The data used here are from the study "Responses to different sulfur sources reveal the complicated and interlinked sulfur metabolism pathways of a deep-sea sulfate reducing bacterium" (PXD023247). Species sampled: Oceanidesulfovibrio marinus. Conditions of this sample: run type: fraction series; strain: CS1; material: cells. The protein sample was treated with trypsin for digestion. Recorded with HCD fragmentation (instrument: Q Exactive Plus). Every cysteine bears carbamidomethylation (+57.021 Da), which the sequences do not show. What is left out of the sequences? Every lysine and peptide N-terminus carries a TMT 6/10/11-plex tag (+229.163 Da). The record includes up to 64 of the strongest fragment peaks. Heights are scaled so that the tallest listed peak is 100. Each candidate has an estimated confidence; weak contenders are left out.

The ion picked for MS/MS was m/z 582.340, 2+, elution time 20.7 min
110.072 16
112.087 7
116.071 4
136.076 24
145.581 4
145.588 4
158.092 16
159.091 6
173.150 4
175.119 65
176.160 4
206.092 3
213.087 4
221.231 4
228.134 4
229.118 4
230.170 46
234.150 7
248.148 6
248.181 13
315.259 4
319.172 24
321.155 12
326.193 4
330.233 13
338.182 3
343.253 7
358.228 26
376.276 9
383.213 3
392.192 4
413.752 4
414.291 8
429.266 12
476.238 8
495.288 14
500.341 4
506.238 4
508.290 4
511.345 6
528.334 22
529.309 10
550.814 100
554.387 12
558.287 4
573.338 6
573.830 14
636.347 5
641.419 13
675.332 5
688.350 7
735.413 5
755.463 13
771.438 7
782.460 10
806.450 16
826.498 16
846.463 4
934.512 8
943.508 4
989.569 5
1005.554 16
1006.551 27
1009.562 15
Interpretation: QAVINAYR
Assignment confidence: 99%
Runners-up: none close
Formula: C49[13C]4H87N14[15N]O14
Monoisotopic mass: 1162.6661 Da
Share of listed intensity explained: 46%
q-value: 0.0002
Residues the ladder does not order: none
Labelled peaks:
imm. R-NH3	112.087
imm. Y	136.076
y1-NH3	158.092
y1	175.119
intact tag	230.170
y2-NH3	321.155
a1	330.233
y2	338.182
b1	358.228
y3-NH3	392.192
b2	429.266
a3	500.341
y4-NH3	506.238
b3	528.334
prec-H2O^2	573.338
prec-NH3^2	573.830
y5	636.347
b4	641.419
y6	735.413
b5	755.463
y7	806.450
b6	826.498
b7	989.569